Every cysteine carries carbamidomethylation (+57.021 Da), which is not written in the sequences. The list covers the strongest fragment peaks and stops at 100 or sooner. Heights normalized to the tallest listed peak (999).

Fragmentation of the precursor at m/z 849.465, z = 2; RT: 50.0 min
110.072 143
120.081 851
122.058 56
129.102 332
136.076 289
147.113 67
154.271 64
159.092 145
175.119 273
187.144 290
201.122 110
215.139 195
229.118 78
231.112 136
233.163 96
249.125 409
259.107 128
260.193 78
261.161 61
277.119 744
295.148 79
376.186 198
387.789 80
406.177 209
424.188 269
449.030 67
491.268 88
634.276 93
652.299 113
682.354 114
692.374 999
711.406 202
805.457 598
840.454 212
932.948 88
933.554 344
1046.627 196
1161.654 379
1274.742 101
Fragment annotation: y1+ = 175.119 | y6+ = 692.374 | y7+ = 805.457 | y8+ = 933.554 | y10+ = 1161.654 | y11+ = 1274.742 | y12++ = 711.406 | b2+ = 277.119 | b3+ = 424.188 | b5+ = 652.299 | b2-H2O+ = 259.107 | b3-H2O+ = 406.177 | a2+ = 249.125 | int ID-CO = 201.122 | int ID = 229.118 | int FI-CO = 233.163 | int FI = 261.161 | int FID = 376.186 | Imm-F = 120.081 | Imm-Y = 136.076
Suggested sequence: EFFIDLKLPYSAVR
Certainty: 99%
Chemical formula: C82H124N18O21
Order not shown by the fragments: E1-F2, P9-V13

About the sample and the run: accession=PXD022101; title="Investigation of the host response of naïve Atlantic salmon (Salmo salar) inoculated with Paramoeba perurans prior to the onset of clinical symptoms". The biological source of the sample is Salmo salar. Proteins were digested with trypsin. For these measurements the instrument was Q Exactive and fragmentation was done by HCD.